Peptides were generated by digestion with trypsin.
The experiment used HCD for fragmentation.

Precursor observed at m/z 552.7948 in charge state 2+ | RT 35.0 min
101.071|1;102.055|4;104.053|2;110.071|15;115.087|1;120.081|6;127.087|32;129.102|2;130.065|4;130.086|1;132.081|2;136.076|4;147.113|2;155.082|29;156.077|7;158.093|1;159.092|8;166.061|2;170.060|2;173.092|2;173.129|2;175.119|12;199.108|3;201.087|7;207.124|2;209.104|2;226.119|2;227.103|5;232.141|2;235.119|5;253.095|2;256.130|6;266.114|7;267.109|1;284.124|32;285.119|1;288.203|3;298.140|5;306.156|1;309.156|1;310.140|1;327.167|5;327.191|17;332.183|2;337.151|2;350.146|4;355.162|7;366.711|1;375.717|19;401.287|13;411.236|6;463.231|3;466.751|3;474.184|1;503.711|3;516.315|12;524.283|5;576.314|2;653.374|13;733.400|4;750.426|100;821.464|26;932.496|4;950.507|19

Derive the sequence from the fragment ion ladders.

The uncharged mass of the precursor at m/z 552.7948 (2+) is 1103.575 Da.

y-ion ladder, read starting at the C-terminus, from H2O plus a proton (19.018):
y1 175.119: +156.101 = R
y2 288.203: +113.084 = L/I
y3 401.287: +113.084 = L/I
y4 516.315: +115.028 = D
y5 653.374: +137.059 = H
y6 750.426: +97.052 = P
y7 821.464: +71.038 = A
y8 950.507: +129.043 = E
Last y ion to whole peptide (MH+): 154.08 = tentatively G + P, order unknown

b series (read from the N-terminus; start 1.007, a proton):
b2 155.082: +154.075 = tentatively G + P, order unknown
b3 284.124: +129.042 = E
b4 355.162: +71.038 = A

Putting the steps together: [154.075]EAPHDLLR. This is not a full sequence. L stands for leucine or isoleucine, which have the same mass.

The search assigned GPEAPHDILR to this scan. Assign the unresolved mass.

Gap 154.075 -> GP (154.074)
Calculated mass 1103.572 Da; observed 1103.575 Da.

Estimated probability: 99%
Peak labels:
ion	m/z
imm(E)	102.055
imm(H)	110.071
a2+	127.087
b2+	155.082
y1-NH3+	158.093
internal EA-CO	173.092
y1+	175.119
internal PE-CO	199.108
internal EA	201.087
internal PH-CO	207.124
internal PE	227.103
internal PH	235.119
internal HD	253.095
a3+	256.130
b3-H2O+	266.114
b3+	284.124
y2+	288.203
internal PEA	298.140
internal APH	306.156
a4+	327.167
y5++	327.191
b4-H2O+	337.151
internal PHD	350.146
b4+	355.162
y6-H2O++	366.711
y6++	375.717
y3+	401.287
y7++	411.236
internal PHDI	463.231
y8-H2O++	466.751
y4+	516.315
y9++	524.283
internal PHDIL	576.314
y5+	653.374
y6-NH3+	733.400
y6+	750.426
y7+	821.464
y8-H2O+	932.496
y8+	950.507